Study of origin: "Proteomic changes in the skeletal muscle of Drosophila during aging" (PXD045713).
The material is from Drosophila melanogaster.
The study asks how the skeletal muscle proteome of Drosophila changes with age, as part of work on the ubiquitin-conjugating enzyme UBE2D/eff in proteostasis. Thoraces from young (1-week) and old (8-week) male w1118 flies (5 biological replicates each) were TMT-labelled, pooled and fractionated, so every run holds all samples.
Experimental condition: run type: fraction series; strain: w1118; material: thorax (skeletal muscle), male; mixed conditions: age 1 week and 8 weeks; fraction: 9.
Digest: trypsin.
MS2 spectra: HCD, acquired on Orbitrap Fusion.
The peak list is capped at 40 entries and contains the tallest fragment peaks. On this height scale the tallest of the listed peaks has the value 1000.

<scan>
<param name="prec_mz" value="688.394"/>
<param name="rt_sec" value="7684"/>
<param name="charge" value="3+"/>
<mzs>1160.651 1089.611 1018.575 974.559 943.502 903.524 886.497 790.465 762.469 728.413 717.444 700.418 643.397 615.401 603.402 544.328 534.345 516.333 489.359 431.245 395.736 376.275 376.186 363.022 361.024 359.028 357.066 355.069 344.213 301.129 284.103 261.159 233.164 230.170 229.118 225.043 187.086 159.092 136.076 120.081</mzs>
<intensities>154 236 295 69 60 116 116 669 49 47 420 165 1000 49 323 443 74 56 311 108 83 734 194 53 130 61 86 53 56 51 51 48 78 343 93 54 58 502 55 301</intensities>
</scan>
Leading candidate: [TMT6plex]-NSLVFIDAAWNNIK[TMT6plex] (prob. 99%)
Mods: a TMT 6/10/11-plex tag on the N-terminus and a TMT 6/10/11-plex tag on K14; Elemental formula: C90[13C]8H153N21[15N]2O25; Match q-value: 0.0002; From protein: Coilin (coil, A1Z7A8); Location: 20-33
Fragment matches: b4 at 643.397, y1 at 376.275, b5 at 790.465, imm(W) at 159.092, b3 at 544.328, y4 at 717.444, intact tag at 230.170, y3 at 603.402, y2 at 489.359, imm(F) at 120.081, b7 at 1018.575, b8 at 1089.611, internal FID at 376.186, y4-NH3 at 700.418, b9 at 1160.651, y5 at 903.524, y5-NH3 at 886.497, b2 at 431.245, internal ID at 229.118, internal FI-CO at 233.164, y6 at 974.559, b1 at 344.213, a3 at 516.333, internal WN at 301.129, a4 at 615.401, a5 at 762.469, internal FI at 261.159